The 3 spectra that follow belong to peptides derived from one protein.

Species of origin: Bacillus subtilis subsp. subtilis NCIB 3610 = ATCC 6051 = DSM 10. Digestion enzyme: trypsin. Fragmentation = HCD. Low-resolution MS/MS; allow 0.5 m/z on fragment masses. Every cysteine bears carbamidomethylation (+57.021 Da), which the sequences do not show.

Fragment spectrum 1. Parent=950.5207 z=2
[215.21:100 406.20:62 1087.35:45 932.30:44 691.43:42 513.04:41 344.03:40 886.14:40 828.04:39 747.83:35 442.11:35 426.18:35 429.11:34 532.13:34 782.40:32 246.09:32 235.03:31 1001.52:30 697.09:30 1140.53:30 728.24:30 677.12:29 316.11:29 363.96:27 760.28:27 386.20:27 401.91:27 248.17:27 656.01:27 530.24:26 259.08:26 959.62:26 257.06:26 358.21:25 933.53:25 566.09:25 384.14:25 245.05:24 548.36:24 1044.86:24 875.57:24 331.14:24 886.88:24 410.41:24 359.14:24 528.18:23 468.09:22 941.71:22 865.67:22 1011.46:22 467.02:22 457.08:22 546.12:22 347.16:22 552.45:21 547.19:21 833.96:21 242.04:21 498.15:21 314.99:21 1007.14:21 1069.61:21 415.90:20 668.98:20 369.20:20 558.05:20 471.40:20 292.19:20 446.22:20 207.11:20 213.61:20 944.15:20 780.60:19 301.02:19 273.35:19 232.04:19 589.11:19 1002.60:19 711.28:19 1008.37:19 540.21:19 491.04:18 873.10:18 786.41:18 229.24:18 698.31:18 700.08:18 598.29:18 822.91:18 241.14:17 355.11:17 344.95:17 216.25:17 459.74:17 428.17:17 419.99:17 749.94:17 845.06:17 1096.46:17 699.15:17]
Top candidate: KGSLATVRPDDLGAICVK
Est. probability: 0.98
Other possibilities: none
Fragment assignments:
y2	246.09
y3	406.20
y7	760.28
y8	875.57
y10	1087.35
b4	386.20
b5	457.08
b6	558.05
b11	1140.53
b14++	691.43
b15++	747.83
b16++	828.04
b4-NH3	369.20
b6-H2O	540.21
a3	245.05
a4	358.21
a6	530.24
p-H2O++	941.71

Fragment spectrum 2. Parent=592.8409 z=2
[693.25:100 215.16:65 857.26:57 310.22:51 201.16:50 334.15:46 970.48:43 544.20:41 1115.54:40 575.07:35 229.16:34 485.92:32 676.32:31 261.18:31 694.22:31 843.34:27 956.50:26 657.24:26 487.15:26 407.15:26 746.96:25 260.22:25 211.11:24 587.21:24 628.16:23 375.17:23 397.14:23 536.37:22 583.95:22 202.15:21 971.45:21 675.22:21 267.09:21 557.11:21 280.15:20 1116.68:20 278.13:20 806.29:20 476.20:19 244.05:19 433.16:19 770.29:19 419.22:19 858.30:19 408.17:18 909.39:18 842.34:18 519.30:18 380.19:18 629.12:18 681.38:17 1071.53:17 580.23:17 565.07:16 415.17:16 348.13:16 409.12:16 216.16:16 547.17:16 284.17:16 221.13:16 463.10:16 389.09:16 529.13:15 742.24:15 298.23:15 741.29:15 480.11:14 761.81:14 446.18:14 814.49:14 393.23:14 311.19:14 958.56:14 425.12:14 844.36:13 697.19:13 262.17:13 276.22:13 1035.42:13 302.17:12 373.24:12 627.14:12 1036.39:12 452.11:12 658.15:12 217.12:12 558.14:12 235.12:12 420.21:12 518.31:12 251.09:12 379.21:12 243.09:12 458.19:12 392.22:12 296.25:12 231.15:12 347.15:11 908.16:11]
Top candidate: LTLSLIHEMK
Est. probability: 0.99
Other possibilities: none
Fragment assignments:
y2	278.13
y3	407.15
y4	544.20
y5	657.24
y6	770.29
y7	857.26
y8	970.48
y8++	485.92
y9	1071.53
y9++	536.37
b2	215.16
b4	415.17
y3-H2O	389.09
b3-H2O	310.22
b4-H2O	397.14
p-H2O++	583.95
y5 isotope	658.15
y7 isotope	858.30
y8 isotope	971.45

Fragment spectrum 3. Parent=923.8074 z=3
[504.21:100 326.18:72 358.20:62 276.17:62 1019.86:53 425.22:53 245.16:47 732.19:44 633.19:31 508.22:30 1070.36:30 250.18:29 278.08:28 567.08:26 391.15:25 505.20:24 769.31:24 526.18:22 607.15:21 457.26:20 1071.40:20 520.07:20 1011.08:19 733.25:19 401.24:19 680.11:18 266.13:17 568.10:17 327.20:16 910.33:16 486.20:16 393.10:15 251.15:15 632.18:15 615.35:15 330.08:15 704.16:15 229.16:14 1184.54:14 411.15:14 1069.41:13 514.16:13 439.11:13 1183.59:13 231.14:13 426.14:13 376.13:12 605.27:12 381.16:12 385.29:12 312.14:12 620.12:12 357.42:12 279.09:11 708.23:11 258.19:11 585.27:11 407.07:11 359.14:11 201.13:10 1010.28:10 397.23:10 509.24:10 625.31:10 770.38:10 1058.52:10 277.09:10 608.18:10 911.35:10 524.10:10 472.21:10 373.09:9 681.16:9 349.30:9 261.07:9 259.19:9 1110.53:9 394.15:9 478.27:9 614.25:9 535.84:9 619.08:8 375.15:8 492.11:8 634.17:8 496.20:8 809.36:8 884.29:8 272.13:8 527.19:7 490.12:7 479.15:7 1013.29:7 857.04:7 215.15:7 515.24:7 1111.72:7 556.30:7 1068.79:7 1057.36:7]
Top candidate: FKDEIVPVEVTVTEIGEDHKPMEK
Est. probability: 0.98
Other possibilities: none
Fragment assignments:
y3	407.07
y4	504.21
y5	632.18
y6	769.31
y7	884.29
y8	1013.29
y9	1070.36
y10	1183.59
y15++	857.04
y18++	1019.86
y19++	1068.79
b3	391.15
b4	520.07
b5	633.19
b6	732.19
b9	1057.36
y4-H2O	486.20
b3-H2O	373.09
y2 or b2	276.17
y4 isotope	505.20
b5 isotope	634.17
b6 isotope	733.25
y6 isotope	770.38
y9 isotope	1071.40

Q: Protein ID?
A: 3-ketoacyl-CoA thiolase (fadA, O32177).

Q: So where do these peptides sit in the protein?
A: KGSLATVRPDDLGAICVK (19-36), FKDEIVPVEVTVTEIGEDHKPMEK (185-208), LTLSLIHEMK (356-365).

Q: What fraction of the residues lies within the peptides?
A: They cover 13% of the protein, 52 of its 391 residues.